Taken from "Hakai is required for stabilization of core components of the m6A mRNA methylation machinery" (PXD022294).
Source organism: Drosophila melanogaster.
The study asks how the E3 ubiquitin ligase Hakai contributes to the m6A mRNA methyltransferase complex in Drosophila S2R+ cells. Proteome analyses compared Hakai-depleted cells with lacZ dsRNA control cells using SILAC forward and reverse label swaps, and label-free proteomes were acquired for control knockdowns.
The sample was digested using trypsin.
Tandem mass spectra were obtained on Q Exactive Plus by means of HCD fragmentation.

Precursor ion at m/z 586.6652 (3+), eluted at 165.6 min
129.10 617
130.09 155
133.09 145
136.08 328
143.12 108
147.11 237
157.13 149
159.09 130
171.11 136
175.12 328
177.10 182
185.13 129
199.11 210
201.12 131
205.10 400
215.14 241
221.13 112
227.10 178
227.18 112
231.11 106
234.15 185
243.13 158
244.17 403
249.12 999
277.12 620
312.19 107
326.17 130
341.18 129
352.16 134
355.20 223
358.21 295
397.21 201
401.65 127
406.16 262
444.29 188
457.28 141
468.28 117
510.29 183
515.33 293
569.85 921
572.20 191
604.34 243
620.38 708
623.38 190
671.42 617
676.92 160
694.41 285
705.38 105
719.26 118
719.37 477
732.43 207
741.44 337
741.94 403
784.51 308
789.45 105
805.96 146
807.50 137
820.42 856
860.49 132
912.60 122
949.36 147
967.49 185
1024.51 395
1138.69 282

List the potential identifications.
FEELTPEKLGVAGLVR - 99%

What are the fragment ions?
175.12 y1 | 249.12 a2 | 277.12 b2 | 312.19 int. LTP | 355.20 int. PEK | 406.16 b3 | 444.29 y4 | 468.28 int. PEKL | 515.33 y5 | 569.85 y11²⁺ | 620.38 y12²⁺ | 671.42 y7 | 676.92 y13²⁺ | 732.43 y14-H2O²⁺ | 741.44 y14²⁺ | 741.94 y14²⁺+i | 784.51 y8 | 805.96 y15²⁺ | 912.60 y9 | 1138.69 y11
Probable co-eluting peptide: FGFTDFVNPK/2 at m/z 586.29, with 147.11 y1 | 205.10 b2 | 244.17 y2 | 352.16 b3 | 358.21 y3 | 457.28 y4 | 604.34 y5 | 719.37 y6 | 820.42 y7 | 967.49 y8 | 1024.51 y9